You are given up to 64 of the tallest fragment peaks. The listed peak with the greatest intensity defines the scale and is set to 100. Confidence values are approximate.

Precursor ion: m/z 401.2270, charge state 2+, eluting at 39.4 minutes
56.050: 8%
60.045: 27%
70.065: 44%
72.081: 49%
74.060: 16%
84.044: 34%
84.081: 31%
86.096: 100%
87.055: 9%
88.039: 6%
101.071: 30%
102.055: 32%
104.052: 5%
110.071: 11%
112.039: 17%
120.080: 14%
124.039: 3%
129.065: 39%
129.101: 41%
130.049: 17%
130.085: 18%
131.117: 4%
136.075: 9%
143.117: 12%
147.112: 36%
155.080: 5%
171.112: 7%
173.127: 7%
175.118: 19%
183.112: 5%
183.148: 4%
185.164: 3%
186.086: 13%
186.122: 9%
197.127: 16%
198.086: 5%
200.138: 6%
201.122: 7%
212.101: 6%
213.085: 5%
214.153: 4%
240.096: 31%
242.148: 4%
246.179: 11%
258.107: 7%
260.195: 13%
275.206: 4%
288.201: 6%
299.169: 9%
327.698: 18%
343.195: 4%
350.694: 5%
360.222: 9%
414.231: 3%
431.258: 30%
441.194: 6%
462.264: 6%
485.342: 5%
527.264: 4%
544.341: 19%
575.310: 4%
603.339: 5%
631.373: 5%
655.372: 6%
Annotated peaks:
immonium S	60.05
immonium V	72.08
immonium Q-NH3	84.04
immonium K-NH3	84.08
immonium L/I	86.10
immonium N	87.06
immonium Q	101.07
a1	102.06
y1-H2O	129.10
b1	130.05
y1-NH3	130.09
y1	147.11
b2-H2O	240.10
y2	246.18
b2	258.11
int(IAN)	299.17
a3	343.20
y3	360.22
y4-NH3	414.23
y4	431.26
y5	544.34
y6-NH3	655.37
Top candidate: [Acetyl]-SQIANVK (0.99)
Mods: acetylation on the N-terminus | Molecular formula: C34H60N10O12 | Monoisotopic mass: 800.4392 Da | Error: +0.3 ppm | Matched intensity: 59%

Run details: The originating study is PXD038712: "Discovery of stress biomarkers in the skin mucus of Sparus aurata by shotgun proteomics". Species: Sparus aurata. Sample conditions: material: skin mucus; treatment: repeated net-handling. Enzyme used for proteolysis: trypsin. MS instrument: Q Exactive.